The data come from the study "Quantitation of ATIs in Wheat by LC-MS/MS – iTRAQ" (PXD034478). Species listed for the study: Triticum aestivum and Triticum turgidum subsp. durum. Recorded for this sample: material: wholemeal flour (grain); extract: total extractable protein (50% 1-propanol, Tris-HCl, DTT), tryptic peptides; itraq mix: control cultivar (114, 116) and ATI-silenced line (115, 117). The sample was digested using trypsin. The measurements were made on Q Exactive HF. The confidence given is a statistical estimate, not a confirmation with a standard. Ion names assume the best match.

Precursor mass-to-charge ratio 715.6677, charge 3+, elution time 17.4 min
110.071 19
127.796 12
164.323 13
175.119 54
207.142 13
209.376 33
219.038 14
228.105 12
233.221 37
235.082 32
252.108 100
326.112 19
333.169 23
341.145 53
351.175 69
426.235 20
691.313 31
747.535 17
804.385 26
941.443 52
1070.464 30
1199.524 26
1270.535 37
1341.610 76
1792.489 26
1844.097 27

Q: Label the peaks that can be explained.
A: imm H (110.071) | y1 (175.119) | b2-NH3 (235.082) | b2 (252.108) | b3-H2O (333.169) | internal PEN (341.145) | b3 (351.175) | b6 (691.313) | b7 (804.385) | y8 (941.443) | y9 (1070.464) | y10 (1199.524) | y11 (1270.535) | y12 (1341.610)

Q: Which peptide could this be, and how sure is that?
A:
1. NHVPENIAAEEGGQQQMHR | 99%

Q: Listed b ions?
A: b2, b3, b6 and b7.

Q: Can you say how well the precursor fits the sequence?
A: Compared with the calculated m/z (715.6679), the error amounts to -0.2 ppm.

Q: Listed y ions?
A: y1, y8, y9, y10, y11 and y12.